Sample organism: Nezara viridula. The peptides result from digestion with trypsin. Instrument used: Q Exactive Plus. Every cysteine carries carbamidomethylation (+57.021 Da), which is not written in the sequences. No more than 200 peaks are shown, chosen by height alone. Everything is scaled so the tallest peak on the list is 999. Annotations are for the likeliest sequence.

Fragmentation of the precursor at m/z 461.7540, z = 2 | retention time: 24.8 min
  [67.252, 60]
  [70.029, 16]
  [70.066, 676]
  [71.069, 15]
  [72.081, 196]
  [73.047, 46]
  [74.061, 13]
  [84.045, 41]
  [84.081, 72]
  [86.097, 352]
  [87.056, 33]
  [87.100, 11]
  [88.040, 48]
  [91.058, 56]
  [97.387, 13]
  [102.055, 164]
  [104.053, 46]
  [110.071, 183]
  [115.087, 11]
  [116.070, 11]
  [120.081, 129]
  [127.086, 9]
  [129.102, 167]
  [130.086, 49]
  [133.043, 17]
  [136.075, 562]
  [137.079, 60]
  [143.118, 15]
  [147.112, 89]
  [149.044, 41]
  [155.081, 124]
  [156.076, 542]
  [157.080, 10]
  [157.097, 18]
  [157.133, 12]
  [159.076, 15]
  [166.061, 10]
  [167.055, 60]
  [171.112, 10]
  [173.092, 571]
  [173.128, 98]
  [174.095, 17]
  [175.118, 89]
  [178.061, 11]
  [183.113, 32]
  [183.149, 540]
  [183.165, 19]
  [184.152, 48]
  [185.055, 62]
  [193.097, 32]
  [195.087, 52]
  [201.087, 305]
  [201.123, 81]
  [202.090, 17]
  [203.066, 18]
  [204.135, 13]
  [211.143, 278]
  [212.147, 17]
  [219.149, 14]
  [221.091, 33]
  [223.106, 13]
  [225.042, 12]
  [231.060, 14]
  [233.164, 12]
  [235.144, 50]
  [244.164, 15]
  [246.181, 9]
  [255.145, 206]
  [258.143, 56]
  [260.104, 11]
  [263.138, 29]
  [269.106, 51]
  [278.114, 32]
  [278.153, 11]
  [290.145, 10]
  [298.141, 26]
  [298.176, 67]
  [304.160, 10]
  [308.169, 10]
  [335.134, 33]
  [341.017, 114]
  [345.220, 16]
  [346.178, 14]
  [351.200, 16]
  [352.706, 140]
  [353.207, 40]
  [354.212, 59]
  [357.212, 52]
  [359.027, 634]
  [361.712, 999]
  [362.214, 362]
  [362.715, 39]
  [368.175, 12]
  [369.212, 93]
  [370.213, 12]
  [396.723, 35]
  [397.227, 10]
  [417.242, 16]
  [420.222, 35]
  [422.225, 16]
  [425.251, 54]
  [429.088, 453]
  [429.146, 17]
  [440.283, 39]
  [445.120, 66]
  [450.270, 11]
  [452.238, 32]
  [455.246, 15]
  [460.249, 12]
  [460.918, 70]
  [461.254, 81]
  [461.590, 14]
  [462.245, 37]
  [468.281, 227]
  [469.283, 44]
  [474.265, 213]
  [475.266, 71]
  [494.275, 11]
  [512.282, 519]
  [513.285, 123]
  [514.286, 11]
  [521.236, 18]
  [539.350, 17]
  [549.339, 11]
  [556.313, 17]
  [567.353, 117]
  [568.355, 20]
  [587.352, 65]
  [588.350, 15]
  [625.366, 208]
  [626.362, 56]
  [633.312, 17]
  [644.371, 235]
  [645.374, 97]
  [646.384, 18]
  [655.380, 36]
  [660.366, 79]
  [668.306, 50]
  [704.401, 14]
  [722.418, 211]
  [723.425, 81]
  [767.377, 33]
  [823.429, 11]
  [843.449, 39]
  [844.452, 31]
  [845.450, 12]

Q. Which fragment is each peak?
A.
m/z 156.076: y1 +H
m/z 255.145: y2 +V
m/z 354.212: y3 +V
m/z 425.251: y4 +A
m/z 512.282: y5 +S
m/z 625.366: y6 +L
m/z 722.418: y7 +P
m/z 361.712: y7^2+
m/z 201.087: b2 +AE
m/z 298.141: b3 +P
m/z 494.275: y5-H2O
m/z 704.401: y7-H2O
m/z 352.706: y7-H2O^2+
m/z 173.092: a2
m/z 143.118: int AV-CO
m/z 159.076: int SA
m/z 171.112: int AV
m/z 173.128: int LS-CO
m/z 183.113: int LS-H2O
m/z 183.149: int PL-CO
m/z 201.123: int LS
m/z 211.143: int PL
m/z 258.143: int SAV
m/z 298.176: int PLS
m/z 357.212: int SAVV
m/z 369.212: int PLSA
m/z 468.281: int PLSAV
m/z 567.353: int PLSAVV
m/z 70.066: imm(P)
m/z 72.081: imm(V)
m/z 84.045: imm(E-H2O)
m/z 86.097: imm(L/I)
m/z 102.055: imm(E)
m/z 110.071: imm(H)
m/z 71.069: imm(P) isotope
m/z 87.100: imm(L/I) isotope
m/z 157.080: y1 isotope
m/z 174.095: a2 isotope
m/z 184.152: int PL-CO isotope
m/z 202.090: b2 isotope
m/z 212.147: int PL isotope
m/z 353.207: y7-H2O^2+ isotope
m/z 362.214: y7^2+ isotope
m/z 362.715: y7^2+ 2nd isotope
m/z 370.213: int PLSA isotope
m/z 469.283: int PLSAV isotope
m/z 513.285: y5 isotope
m/z 514.286: y5 2nd isotope
m/z 568.355: int PLSAVV isotope
m/z 723.425: y7 isotope

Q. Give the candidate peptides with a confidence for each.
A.
- AEPLSAVVH [very high]